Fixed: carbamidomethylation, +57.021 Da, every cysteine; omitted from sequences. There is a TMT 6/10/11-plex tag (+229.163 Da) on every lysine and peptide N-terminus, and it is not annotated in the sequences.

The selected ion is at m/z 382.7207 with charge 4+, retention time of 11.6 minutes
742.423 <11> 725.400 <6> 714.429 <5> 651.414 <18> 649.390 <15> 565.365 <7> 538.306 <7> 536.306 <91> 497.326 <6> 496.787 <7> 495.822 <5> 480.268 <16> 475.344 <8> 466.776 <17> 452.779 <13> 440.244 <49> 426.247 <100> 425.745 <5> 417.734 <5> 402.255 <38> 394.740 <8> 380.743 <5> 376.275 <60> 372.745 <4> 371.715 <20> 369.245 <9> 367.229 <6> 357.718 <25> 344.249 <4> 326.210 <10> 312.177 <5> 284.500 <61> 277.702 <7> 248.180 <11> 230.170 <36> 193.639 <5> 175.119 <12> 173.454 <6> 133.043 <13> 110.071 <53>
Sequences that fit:
1. RPVCHLCK | almost certain, 99%
Mods: only the fixed ones; Elemental formula: C60[13C]8H116N18[15N]2O15S2; Calculated mass: 1526.8580 Da; Precursor mass error: -2.8 ppm; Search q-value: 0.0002; Species: Homo sapiens; Order taken from the database: P2-C4
Labelled peaks:
* 376.275 = y1
* 536.306 = y2
* 649.390 = y3
* 193.639 = b1^2
* 742.423 = b4
* 371.715 = b4^2
* 440.244 = b5^2
* 496.787 = b6^2
* 565.365 = b3-NH3
* 725.400 = b4-NH3
* 714.429 = a4
* 110.071 = immonium H
* 133.043 = immonium C(cam)
* 230.170 = intact tag

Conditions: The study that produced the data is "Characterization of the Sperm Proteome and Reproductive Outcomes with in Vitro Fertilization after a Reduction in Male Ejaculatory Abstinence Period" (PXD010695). This sample is of Homo sapiens origin. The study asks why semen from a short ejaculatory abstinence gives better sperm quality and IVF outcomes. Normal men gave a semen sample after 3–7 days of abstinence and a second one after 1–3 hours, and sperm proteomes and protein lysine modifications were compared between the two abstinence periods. Conditions of this sample: material: sperm from semen; clinical group: normal. Digest: trypsin. MS/MS on Orbitrap Fusion, fragmentation by HCD.